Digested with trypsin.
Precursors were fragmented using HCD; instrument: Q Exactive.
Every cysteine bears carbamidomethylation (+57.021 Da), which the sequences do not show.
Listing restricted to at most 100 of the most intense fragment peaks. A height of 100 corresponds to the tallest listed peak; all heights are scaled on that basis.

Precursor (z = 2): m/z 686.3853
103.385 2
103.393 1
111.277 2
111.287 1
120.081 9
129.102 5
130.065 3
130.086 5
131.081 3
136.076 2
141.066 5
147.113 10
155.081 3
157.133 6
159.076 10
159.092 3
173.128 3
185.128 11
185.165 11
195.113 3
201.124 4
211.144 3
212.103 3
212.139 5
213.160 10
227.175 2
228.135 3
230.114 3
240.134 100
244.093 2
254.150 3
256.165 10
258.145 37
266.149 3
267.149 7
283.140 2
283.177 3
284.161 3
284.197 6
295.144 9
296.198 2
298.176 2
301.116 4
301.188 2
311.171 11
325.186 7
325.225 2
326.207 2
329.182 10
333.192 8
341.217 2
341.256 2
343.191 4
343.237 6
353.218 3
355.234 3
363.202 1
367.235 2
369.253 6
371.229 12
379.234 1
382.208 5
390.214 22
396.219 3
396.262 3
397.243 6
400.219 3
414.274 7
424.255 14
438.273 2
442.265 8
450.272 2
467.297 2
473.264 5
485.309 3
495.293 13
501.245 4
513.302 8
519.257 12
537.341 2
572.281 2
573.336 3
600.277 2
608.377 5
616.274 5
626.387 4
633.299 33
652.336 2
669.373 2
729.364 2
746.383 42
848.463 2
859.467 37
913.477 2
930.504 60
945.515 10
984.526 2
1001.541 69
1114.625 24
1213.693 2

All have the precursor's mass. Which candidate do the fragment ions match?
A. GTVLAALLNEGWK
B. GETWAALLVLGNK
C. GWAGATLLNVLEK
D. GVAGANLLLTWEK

Pick A, GTVLAALLNEGWK. The number of matched b and y ions is 17 for A, 4 for B, 1 for C and 2 for D.

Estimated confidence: 0.99
Explained peaks: 129.102 is y1-H2O+; 130.086 is y1-NH3+; 131.081 is a2+; 141.066 is b2-H2O+; 147.113 is y1+; 157.133 is internal-LA-CO; 159.076 is b2+; 159.092 is immonium W; 173.128 is internal-TV-CO; 185.128 is internal-LA; 185.165 is internal-VL-CO; 201.124 is internal-TV; 213.160 is internal-VL; 227.175 is internal-LL; 228.135 is internal-LN; 240.134 is b3-H2O+; 244.093 is internal-NE; 256.165 is internal-LAA; 258.145 is b3+; 284.197 is internal-VLA; 301.116 is internal-NEG; 333.192 is y2+; 341.217 is internal-LLN; 353.218 is b4-H2O+; 355.234 is internal-VLAA; 371.229 is b4+; 390.214 is y3+; 414.274 is a5+; 424.255 is b5-H2O+; 442.265 is b5+; 485.309 is a6+; 495.293 is b6-H2O+; 501.245 is y4-H2O+; 513.302 is b6+; 519.257 is y4+; 608.377 is b7-H2O+; 616.274 is y5-NH3+; 626.387 is b7+; 633.299 is y5+; 746.383 is y6+; 859.467 is y7+; 913.477 is y8-NH3+; 930.504 is y8+; 1001.541 is y9+; 1114.625 is y10+; 1213.693 is y11+